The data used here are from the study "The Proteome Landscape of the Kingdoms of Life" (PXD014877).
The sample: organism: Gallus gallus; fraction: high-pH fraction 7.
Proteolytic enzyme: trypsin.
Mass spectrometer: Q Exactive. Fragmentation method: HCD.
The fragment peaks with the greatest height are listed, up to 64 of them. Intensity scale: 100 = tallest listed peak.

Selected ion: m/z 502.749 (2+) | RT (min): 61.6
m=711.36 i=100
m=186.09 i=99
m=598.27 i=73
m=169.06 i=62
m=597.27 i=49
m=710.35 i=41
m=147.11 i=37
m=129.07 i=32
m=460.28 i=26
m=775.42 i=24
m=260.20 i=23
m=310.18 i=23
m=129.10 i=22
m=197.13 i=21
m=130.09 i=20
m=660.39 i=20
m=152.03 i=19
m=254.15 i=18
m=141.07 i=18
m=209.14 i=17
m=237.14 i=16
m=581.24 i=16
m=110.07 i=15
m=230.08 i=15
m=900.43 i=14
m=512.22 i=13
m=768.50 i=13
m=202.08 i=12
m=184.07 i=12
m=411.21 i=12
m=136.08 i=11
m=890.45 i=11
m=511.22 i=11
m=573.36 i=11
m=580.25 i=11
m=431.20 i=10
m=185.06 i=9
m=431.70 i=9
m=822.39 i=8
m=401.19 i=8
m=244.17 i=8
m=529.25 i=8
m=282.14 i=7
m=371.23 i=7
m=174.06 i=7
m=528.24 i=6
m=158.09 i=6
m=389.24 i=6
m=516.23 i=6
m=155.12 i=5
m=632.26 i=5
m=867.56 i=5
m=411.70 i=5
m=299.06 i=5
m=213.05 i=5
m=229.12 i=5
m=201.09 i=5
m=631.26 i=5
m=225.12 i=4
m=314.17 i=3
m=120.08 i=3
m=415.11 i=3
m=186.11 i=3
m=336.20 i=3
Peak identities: y1-H2O+ at 129.10, y1-NH3+ at 130.09, y1+ at 147.11, a2+ at 202.08, b2-NH3+ at 213.05, b2+ at 230.08, y2+ at 260.20, y3-H2O+ at 371.23, y3+ at 389.24, b4-NH3+ at 415.11, y4+ at 460.28, y5+ at 573.36, y6+ at 660.39, y7+ at 775.42, y8+ at 890.45
Peptide: NDDSLAEIK
Match probability: 99%
Mods: none
Chemical formula: C41H69N11O18
Monoisotopic mass: 1003.4822 Da
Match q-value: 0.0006
Measured neutral mass: 1003.483 Da
Residues the ladder does not order: none